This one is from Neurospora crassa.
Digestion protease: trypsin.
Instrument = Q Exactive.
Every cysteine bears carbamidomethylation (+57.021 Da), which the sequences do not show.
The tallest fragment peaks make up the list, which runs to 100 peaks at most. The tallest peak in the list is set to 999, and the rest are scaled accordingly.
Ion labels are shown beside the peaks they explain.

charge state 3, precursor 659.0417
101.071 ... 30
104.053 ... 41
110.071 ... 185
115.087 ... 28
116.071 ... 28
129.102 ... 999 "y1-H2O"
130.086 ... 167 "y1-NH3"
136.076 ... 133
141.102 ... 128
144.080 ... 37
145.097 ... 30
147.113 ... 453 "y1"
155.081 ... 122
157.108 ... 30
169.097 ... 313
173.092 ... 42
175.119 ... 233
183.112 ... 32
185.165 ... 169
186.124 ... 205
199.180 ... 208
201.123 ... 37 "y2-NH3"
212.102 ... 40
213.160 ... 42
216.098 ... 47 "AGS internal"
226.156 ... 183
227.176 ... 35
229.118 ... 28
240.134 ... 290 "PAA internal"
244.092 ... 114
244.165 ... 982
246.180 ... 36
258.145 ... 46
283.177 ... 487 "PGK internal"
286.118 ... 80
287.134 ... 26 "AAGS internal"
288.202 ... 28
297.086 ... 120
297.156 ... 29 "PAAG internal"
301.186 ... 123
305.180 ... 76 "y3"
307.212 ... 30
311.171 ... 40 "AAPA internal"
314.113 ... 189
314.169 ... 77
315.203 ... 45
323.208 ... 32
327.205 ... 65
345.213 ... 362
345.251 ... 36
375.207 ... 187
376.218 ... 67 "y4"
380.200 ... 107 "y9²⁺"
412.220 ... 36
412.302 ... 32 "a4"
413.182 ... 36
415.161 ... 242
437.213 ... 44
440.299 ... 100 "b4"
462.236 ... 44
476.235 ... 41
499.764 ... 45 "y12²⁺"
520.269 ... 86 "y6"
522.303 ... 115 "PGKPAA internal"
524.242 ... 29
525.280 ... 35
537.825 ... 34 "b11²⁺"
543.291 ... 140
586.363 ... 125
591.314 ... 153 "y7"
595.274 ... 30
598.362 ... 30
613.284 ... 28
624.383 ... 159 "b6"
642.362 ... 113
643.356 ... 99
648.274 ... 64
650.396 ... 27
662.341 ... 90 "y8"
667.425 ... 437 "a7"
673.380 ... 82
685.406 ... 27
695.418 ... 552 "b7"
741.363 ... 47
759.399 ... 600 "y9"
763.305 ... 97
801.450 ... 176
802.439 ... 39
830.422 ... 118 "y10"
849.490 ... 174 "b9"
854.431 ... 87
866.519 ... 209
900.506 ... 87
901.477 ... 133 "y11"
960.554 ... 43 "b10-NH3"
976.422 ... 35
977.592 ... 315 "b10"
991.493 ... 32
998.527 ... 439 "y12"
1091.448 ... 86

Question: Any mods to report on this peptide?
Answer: Nope.

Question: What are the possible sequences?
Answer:
  RGILPSAPGKPAAPAAGSASAK | 99%

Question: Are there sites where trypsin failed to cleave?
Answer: The chain stayed uncut after R1, which makes 1.

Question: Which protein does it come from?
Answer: C2H2 transcription factor RfeC (NCU05285, Q7S912), residues 200 to 221.